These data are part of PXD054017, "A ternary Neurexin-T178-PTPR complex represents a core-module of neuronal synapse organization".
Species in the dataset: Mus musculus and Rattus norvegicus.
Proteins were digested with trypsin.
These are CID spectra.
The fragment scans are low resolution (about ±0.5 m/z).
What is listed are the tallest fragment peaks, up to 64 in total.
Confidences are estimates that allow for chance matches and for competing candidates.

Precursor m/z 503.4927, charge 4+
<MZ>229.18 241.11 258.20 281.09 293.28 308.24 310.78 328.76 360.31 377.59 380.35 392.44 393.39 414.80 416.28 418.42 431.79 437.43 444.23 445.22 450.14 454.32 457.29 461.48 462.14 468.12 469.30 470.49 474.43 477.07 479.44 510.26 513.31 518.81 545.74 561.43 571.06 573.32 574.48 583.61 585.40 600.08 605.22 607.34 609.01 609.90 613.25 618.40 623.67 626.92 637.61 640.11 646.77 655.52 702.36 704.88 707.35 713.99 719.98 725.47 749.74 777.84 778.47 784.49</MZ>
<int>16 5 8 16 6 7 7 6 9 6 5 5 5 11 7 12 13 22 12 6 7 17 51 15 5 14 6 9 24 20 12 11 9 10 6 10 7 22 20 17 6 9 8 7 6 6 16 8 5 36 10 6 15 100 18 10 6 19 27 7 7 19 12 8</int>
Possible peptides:
* TRGEEEGSENHAEKPGKR (0.99)
Modified residues: none
Intensity explained: 49%
Backbone bonds with an ion: 11 of 17
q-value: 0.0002
Observed mass: 2009.942 Da
Residues the ladder does not order: G3-E4, N10-E13, G16-R18
Assigned peaks:
241.11  b2-NH3
258.20  b2
360.31  y3
418.42  y11+++
437.43  y12+++
444.23  b4
457.29  y4
518.81  y9++
573.32  b5
583.61  y10++
585.40  y5
626.92  y11++
637.61  y17+++
655.52  y12++
702.36  b6
713.99  b13++
719.98  y13++
777.84  b14++
784.49  y14++